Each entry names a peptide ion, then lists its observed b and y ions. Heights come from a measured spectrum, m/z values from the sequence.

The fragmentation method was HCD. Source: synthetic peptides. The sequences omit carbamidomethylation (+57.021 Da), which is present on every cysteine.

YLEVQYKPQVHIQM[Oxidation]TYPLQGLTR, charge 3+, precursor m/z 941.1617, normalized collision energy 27
175.12   5% y1
276.17   3% y2
277.15   44% b2
389.25   1% y3
392.74   2% y7^2+
406.20   63% b3
446.27   9% y4
505.27   21% b4
574.33   5% y5
598.31   2% y10^2+
633.32   17% b5
662.34   5% y11^2+
687.41   3% y6
693.36   31% b11^2+
718.88   5% y12^2+
749.91   21% b12^2+
784.47   54% y7
787.41   20% y13^2+
796.39   18% b6
813.94   19% b13^2+
836.95   4% y14^2+
887.45   20% b14^2+
900.97   2% y15^2+
924.48   9% b7
937.98   8% b15^2+
947.53   19% y8
949.50   100% y16^2+
1013.55   41% y17^2+
1019.51   12% b16^2+
1021.54   1% b8
1048.58   16% y9
1095.08   45% y18^2+
1124.58   1% b18^2+
1149.59   2% b9
1159.11   29% y19^2+
1188.61   2% b19^2+
1195.61   12% y10
1208.64   15% y20^2+
1217.12   2% b20^2+
1248.66   8% b10
1273.17   12% y21^2+
1273.66   24% b21^2+
1323.67   19% y11
1385.72   5% b11
1436.76   7% y12
1498.81   3% b12
1573.82   2% y13
1898.00   2% y16

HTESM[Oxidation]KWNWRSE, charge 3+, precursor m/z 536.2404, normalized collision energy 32
148.06   31% y1
235.09   13% y2
239.11   24% b2
368.16   6% b3
391.19   13% y3
455.19   11% b4
503.25   10% y7^2+
577.27   34% y4
602.22   11% b5
620.28   6% y9^2+
684.80   5% y10^2+
691.32   100% y5
730.32   7% b6
730.33   7% b11^2+
735.33   11% y11^2+
877.40   65% y6
1005.49   8% y7

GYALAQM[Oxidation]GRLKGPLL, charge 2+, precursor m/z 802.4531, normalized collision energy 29
221.09   39% b2
245.19   4% y2
292.13   100% b3
342.24   21% y3
399.26   33% y4
405.21   20% b4
476.25   14% b5
527.36   17% y5
564.83   7% y10^2+
600.35   22% y11^2+
603.33   3% b11^2+
604.31   5% b6
631.84   10% b12^2+
640.44   5% y6
656.89   24% y12^2+
680.36   3% b13^2+
692.41   25% y13^2+
736.91   13% b14^2+
751.34   2% b7
773.94   3% y14^2+
796.54   4% y7
853.56   25% y8
964.47   6% b9
1000.60   17% y9
1077.55   12% b10
1128.66   27% y10
1199.69   36% y11
1205.65   38% b11
1262.67   14% b12
1312.78   7% y12
1383.81   3% y13

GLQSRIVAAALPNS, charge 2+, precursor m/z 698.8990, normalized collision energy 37
106.05   2% y1
171.11   4% b2
220.09   35% y2
299.17   2% b3
317.15   100% y3
413.25   1% b8^2+
430.23   24% y4
448.77   3% b9^2+
542.30   8% b5
655.39   6% b6
754.46   4% b7
825.49   7% b8
896.53   16% b9
967.57   60% b10
1080.65   46% b11

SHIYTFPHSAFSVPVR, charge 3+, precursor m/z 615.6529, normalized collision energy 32
175.12   9% y1
225.10   100% b2
338.18   28% b3
371.24   12% y3
375.18   1% b6^2+
470.31   5% y4
492.24   10% b8^2+
500.27   18% y9^2+
501.25   3% b4
535.76   5% b9^2+
548.80   35% y10^2+
557.34   15% y5
571.27   3% b10^2+
602.29   5% b5
622.33   7% y11^2+
644.81   2% b11^2+
672.86   7% y12^2+
704.41   20% y6
749.36   12% b6
754.39   24% y13^2+
775.45   30% y7
810.93   22% y14^2+
846.41   5% b7
862.48   60% y8
999.54   16% y9
1096.59   35% y10
1243.66   4% y11
1344.71   4% y12

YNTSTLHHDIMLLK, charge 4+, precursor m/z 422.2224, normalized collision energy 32
147.11   100% y1
187.14   9% y3^2+
252.66   2% y4^2+
260.20   79% y2
278.11   41% b2
357.16   2% b9^3+
373.28   48% y3
379.16   11% b3
435.25   32% y7^2+
436.58   2% y11^3+
503.78   56% y8^2+
504.32   41% y4
535.24   20% b9^2+
560.32   18% y9^2+
591.78   8% b10^2+
610.84   26% y10^2+
617.41   15% y5
654.36   34% y11^2+
704.88   8% y12^2+
732.43   21% y6
817.38   2% b7
869.49   35% y7
1006.55   7% y8
1069.47   4% b9

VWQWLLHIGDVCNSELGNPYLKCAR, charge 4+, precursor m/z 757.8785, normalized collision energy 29
175.12   10% y1
286.15   100% b2
406.19   17% y3
414.21   28% b3
454.24   35% y7^2+
482.26   4% b7^2+
511.27   11% y8^2+
534.28   16% y4
539.78   27% y9^2+
596.32   30% y10^2+
600.29   7% b4
647.37   16% y5
660.84   13% y11^2+
689.33   5% y18^3+
704.36   28% y12^2+
735.02   24% y19^3+
754.38   21% b12^2+
761.38   31% y13^2+
772.71   20% y20^3+
810.41   26% y21^3+
810.43   26% y6
811.40   16% b13^2+
841.39   25% y14^2+
872.43   51% y22^3+
890.93   7% y15^2+
907.48   52% y7
915.12   41% y23^3+
976.95   38% y17^2+
977.15   10% y24^3+
1021.52   11% y8
1033.49   20% y18^2+
1061.51   8% b18^2+
1078.55   23% y9
1102.02   22% y19^2+
1158.56   8% y20^2+
1191.63   15% y10

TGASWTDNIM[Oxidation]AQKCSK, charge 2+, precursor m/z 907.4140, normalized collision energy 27
234.14   14% y2
394.18   54% y3
522.27   45% y4
650.33   14% y5
656.31   16% y11^2+
719.30   20% b7
721.37   20% y6
749.34   45% y12^2+
792.86   71% y13^2+
828.38   39% y14^2+
833.34   20% b8
868.40   41% y7
946.43   16% b9
1095.53   43% y9
1210.56   46% y10
1311.60   100% y11

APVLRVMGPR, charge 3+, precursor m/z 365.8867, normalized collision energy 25
169.10   6% b2
175.12   1% y1
230.62   1% y4^2+
268.17   1% b3
269.18   1% b5^2+
272.17   1% y2
318.71   1% b6^2+
329.19   3% y3
358.21   2% y6^2+
414.75   47% y7^2+
460.23   2% y4
464.28   100% y8^2+
512.81   65% y9^2+
559.30   2% y5

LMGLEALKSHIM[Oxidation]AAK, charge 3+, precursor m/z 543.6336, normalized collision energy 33
147.11   32% y1
218.15   10% y2
245.13   22% b2
289.19   9% y3
302.15   21% b3
436.22   5% y4
451.25   9% y8^2+
543.31   100% y10^2+
549.31   12% y5
607.83   25% y11^2+
664.37   12% y12^2+
686.37   11% y6
692.88   90% y13^2+
758.40   56% y14^2+
773.40   29% y7
901.49   26% y8
1014.58   10% y9
1085.61   11% y10

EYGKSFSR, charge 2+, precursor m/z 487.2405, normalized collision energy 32
175.12   9% y1
262.15   5% y2
293.11   3% b2
312.68   6% y5^2+
341.19   17% y6^2+
409.22   12% y3
422.72   21% y7^2+
478.23   100% b4
496.25   67% y4
624.35   9% y5
681.37   53% y6
799.36   1% b7
844.43   3% y7

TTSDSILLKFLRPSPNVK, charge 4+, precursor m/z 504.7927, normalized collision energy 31
147.11   10% y1
203.10   21% b2
246.18   3% y2
321.18   1% y6^2+
360.22   1% y3
395.91   1% y10^3+
399.24   1% y7^2+
433.60   2% y11^3+
455.78   2% y8^2+
457.28   2% y4
471.30   6% y12^3+
480.27   1% b9^2+
492.19   1% b5
508.99   6% y13^3+
529.31   18% y9^2+
538.00   24% y14^3+
576.35   18% y15^3+
593.36   30% y10^2+
605.36   100% y16^3+
639.04   21% y17^3+
641.36   8% y6
649.90   38% y11^2+
706.44   45% y12^2+
718.36   1% b7
762.98   9% y13^2+
797.46   1% y7
806.50   17% y14^2+
864.01   8% y15^2+
885.99   1% b16^2+
907.53   2% y16^2+
910.55   1% y8
1057.62   2% y9
1185.71   1% y10

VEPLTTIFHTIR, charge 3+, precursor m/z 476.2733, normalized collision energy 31
175.12   12% y1
229.12   55% b2
263.66   14% y4^2+
288.20   9% y2
337.19   14% y5^2+
389.25   35% y3
393.73   18% y6^2+
444.26   24% y7^2+
494.78   71% y8^2+
526.31   56% y4
551.32   33% y9^2+
599.85   33% y10^2+
673.38   92% y5
786.46   44% y6
887.51   52% y7
988.56   100% y8
1101.64   20% y9